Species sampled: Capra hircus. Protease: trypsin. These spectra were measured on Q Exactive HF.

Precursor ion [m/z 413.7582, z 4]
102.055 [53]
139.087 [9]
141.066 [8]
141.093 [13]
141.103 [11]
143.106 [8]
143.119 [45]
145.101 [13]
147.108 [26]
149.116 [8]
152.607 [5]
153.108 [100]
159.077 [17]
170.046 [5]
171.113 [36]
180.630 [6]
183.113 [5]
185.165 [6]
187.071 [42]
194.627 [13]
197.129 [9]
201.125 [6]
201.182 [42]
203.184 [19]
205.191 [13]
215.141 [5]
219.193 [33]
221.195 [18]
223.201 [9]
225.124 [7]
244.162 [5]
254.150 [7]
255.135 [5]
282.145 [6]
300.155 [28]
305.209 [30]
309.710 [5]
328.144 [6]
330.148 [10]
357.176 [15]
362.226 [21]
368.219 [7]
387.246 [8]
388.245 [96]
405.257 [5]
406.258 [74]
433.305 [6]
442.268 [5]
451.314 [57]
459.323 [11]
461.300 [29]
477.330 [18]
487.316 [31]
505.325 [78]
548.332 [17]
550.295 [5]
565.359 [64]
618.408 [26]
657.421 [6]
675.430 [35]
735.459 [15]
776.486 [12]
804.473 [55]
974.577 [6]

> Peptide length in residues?
The peptide has 10 residues.

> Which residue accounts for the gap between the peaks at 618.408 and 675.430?
Here the gap is 57.022, a match for glycine (G) with its residue mass of 57.021.

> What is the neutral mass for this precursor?
The neutral mass is 1651.004 Da, from (m/z − 1.00728) × 4.

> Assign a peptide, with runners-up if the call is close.
(itraq8)-TVLGELGINK(itraq8)
Chance of being right: 99%

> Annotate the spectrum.
y1 451.314; y2 565.359; y4 735.459; b1 406.258; b2 505.325; b3 618.408; b4 675.430; b5 804.473; b7 974.577; y1-H2O 433.305; y2-NH3 548.332; b2-H2O 487.316; b4-H2O 657.421; a2 477.330; internal LGE-H2O 282.145; internal LGE 300.155; internal GELG 357.176; imm. E 102.055; cleaved tag 305.209

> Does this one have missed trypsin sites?
Missed cleavages: none.